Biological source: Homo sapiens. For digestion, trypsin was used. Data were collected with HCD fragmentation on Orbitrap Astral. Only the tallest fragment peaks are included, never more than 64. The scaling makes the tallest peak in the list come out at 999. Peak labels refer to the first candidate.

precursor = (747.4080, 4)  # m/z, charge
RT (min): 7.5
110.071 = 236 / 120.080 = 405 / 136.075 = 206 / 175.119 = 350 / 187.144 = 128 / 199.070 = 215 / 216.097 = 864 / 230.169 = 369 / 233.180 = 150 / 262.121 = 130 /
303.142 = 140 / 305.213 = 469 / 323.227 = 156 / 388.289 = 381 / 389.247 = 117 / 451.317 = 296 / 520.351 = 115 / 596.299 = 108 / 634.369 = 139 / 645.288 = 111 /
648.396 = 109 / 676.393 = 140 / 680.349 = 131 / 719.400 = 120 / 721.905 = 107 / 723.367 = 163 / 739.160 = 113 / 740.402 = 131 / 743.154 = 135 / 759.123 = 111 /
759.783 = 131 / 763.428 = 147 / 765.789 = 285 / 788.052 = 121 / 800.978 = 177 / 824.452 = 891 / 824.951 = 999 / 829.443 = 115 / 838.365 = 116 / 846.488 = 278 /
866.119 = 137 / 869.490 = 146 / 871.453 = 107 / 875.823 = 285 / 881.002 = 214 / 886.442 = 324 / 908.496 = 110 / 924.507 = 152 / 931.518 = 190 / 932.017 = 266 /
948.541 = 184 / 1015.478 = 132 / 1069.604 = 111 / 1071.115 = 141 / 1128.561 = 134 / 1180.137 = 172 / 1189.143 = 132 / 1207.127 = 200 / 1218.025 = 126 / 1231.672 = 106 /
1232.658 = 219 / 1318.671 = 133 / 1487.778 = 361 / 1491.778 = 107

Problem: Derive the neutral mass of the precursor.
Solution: Neutral mass = 4 × (m/z − 1.00728) = 2985.603 Da.

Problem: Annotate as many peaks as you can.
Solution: 175.119 is y_1; 723.367 is y_6; 886.442 is y_7; 1015.478 is y_8; 1128.561 is y_9; 824.452 is y_11++; 881.002 is y_12++; 931.518 is y_13++; 846.488 is y_16+++; 924.507 is y_18+++; 216.097 is b_2; 871.453 is b_17+++; 199.070 is b_2-NH3; 743.154 is parent-NH3++++; 676.393 is int. NEK[TMTpro]; 763.428 is int. SNEK[TMTpro]; 120.080 is immonium F; 136.075 is immonium Y; 305.213 is cleaved tag; 824.951 is y_11++ 13C; 932.017 is y_13++ 13C

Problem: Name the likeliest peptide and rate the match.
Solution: TNFSNEK[TMTpro]TISK[TMTpro]LEYSNFSIR
Confidence in the match: secure
Also possible: none found